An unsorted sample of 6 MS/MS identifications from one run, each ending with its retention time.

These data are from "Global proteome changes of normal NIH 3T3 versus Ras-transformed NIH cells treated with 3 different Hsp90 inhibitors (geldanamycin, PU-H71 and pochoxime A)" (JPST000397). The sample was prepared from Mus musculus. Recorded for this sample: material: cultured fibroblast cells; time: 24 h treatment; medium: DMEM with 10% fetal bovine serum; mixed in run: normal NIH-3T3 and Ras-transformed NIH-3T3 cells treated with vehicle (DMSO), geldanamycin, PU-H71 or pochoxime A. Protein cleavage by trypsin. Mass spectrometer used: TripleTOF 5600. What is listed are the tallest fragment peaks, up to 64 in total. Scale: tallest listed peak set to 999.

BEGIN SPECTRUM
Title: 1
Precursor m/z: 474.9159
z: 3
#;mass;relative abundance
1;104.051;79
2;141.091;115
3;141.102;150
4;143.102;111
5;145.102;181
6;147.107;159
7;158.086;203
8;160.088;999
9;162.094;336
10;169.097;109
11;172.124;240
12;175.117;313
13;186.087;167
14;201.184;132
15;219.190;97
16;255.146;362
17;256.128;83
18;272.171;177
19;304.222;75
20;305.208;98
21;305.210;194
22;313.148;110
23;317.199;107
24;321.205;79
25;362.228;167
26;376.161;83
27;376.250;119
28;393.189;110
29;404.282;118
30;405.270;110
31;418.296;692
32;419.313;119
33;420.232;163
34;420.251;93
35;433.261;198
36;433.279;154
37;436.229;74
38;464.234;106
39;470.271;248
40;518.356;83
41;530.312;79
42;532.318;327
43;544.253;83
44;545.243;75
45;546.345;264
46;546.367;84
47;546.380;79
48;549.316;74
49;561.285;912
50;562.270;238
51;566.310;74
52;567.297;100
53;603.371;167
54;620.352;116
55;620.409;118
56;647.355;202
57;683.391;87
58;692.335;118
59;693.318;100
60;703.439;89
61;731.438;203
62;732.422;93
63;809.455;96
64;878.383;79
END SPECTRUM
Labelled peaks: y1 +R (175.117), y3 +SM (393.189), y4 +A (464.234), y5 +P (561.285), y6 +M (692.335), b1 +[iTRAQ8plex]-L (418.296), b2 +Q (546.345), b3 +G (603.371), b4 +Q (731.438), y3-17 (376.161), y5-17 (544.253), a2 (518.356), a4 (703.439), PAS internal (256.128), immonium M (104.051), whole tag (305.210)
Peptide call: [iTRAQ8plex]-LQGQMPASMR - secure
Retention time: 24.1 min

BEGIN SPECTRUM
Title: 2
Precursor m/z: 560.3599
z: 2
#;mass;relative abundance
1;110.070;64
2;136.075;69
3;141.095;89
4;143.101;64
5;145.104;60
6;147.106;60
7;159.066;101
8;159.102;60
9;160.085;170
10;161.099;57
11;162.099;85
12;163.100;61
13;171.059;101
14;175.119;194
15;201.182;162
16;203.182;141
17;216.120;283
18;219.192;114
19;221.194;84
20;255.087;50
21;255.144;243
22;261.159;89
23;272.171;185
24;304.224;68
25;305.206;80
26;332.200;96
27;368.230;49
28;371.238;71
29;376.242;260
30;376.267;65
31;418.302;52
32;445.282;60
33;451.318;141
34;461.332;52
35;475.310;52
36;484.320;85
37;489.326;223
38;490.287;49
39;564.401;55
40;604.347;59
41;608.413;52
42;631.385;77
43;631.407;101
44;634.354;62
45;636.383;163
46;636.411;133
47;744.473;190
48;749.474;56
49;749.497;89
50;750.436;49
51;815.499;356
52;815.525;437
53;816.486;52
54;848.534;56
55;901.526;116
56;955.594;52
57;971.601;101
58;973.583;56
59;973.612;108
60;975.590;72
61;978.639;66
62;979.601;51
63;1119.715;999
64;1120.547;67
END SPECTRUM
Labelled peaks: y1 +R (175.119), y2 +P (272.171), y3 +V (371.238), y4 +I (484.320), y5 +F (631.385), y6 +L (744.473), b1 +[iTRAQ8plex]-A (376.242), b2 +L (489.326), b3 +F (636.411), b4 +I (749.497), b5 +V (848.534), y2-17 (255.144), a2 (461.332), a3 (608.413), parent (1119.715)
Peptide call: [iTRAQ8plex]-ALFIVPR - probable; alternatively [iTRAQ8plex]-AIFLVPR - outside chance
Retention time: 36.5 min

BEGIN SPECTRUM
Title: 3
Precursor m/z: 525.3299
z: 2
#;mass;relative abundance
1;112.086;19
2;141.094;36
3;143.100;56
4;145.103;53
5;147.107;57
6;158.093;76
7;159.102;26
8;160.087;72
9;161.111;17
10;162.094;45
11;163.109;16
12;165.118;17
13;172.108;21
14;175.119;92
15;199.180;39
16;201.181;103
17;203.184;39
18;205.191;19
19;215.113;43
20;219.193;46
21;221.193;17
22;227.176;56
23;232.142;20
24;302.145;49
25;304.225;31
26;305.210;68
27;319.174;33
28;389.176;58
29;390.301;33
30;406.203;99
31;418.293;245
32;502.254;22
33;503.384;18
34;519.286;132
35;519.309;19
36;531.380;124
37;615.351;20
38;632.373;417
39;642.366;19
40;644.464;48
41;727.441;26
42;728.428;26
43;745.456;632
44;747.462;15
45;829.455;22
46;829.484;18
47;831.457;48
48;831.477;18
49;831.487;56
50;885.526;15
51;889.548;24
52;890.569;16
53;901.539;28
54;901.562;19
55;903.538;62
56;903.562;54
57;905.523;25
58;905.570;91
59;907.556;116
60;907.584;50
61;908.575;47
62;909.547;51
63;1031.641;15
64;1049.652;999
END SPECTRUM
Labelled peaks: y1 +R (175.119), y2 +G (232.142), y3 +S (319.174), y4 +S (406.203), y5 +L (519.286), y6 +L (632.373), b1 +[iTRAQ8plex]-I (418.293), b2 +L (531.380), b3 +L (644.464), y1-17 (158.093), y2-17 (215.113), y3-17 (302.145), y4-17 (389.176), y5-17 (502.254), y6-17 (615.351), a1 (390.301), a2 (503.384), immonium R-17 (112.086), whole tag (305.210)
Peptide call: [iTRAQ8plex]-ILLSSGR - secure
Retention time: 24.2 min

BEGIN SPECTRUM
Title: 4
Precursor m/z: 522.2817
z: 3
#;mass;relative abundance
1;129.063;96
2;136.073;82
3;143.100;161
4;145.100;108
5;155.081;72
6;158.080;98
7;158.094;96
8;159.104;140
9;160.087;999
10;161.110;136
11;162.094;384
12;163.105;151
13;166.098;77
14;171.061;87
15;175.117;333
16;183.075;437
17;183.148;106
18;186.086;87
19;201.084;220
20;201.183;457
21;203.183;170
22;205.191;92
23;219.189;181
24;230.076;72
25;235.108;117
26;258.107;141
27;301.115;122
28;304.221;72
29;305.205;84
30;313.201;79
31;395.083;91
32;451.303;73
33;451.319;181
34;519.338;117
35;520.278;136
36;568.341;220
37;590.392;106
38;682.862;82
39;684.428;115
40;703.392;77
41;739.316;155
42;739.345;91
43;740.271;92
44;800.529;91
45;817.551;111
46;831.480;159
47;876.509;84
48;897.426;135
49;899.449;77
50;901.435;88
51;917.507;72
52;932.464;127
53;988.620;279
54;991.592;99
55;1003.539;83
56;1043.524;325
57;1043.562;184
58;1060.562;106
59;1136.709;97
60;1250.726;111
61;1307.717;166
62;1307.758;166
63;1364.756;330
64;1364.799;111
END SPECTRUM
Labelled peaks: y1 +K[iTRAQ8plex] (451.319), y4 +PLR (817.551), y6 +GN (988.620), y7(2+) +F (568.341), y8 +D (1250.726), y9 +G (1307.758), y10 +G (1364.756), b2 +[Acetyl]-SA (201.084), b3 +G (258.107), y2-17 (590.392), y4-17 (800.529), b2-18 (183.075), AGG internal (186.086), GGD internal (230.076), AGGD internal (301.115)
Peptide call: [Acetyl]-SAGGDFGNPLRK[iTRAQ8plex] - secure
Retention time: 27.3 min

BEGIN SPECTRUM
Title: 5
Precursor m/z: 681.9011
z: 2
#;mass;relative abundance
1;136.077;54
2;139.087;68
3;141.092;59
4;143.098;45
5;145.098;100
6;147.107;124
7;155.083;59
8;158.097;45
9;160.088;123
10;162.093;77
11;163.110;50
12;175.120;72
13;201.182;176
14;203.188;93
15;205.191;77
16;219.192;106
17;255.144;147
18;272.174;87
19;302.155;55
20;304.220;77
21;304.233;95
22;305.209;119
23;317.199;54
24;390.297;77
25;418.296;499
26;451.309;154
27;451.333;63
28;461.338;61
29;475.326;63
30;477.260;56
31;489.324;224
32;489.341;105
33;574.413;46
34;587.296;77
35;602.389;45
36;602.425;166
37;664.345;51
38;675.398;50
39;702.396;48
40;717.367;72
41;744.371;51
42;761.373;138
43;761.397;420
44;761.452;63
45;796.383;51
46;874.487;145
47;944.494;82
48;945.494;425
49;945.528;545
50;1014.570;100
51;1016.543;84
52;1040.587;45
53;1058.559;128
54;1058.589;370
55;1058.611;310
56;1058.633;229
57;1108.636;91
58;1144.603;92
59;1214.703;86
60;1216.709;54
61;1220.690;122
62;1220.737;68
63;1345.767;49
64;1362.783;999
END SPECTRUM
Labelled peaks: y1 +R (175.120), y2 +P (272.174), y6 (664.345), y7 +P (761.397), y8 +L (874.487), y9 +A (945.528), b1 +[iTRAQ8plex]-L (418.296), b2 +A (489.341), b3 +L (602.425), y2-17 (255.144), y7-17 (744.371), a1 (390.297), a2 (461.338), a3 (574.413), PGF internal (302.155)
Peptide call: [iTRAQ8plex]-LALPGFSTPR - secure
Retention time: 38.0 min

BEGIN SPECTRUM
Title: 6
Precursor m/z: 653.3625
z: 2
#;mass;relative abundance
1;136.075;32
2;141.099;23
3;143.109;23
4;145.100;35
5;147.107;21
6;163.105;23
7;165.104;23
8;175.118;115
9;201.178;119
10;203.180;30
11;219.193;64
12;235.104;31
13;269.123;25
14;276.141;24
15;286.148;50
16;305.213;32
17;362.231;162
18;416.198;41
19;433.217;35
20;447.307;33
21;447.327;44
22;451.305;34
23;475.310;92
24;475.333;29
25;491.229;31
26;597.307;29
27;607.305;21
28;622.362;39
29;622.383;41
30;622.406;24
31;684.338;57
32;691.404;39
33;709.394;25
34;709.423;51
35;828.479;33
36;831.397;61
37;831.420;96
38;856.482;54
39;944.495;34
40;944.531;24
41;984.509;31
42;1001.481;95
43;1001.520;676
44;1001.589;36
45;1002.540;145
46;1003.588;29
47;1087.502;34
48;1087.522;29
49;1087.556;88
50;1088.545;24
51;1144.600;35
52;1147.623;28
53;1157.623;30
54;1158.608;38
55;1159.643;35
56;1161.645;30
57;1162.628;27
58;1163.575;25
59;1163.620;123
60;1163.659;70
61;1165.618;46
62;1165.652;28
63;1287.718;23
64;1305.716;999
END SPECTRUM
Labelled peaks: y1 +R (175.118), y4 +FFQ (597.307), y5 +S (684.338), y6 +F (831.420), y7 +I (944.495), b1 +[iTRAQ8plex]-G (362.231), b2 +I (475.310), b3 +F (622.383), b4 +S (709.423), b5 +F (856.482), y2-17 (286.148), y3-17 (433.217), b4-18 (691.404), a2 (447.327), parent (1305.716), whole tag (305.213)
Peptide call: [iTRAQ8plex]-GIFSFFQR - secure
Retention time: 47.8 min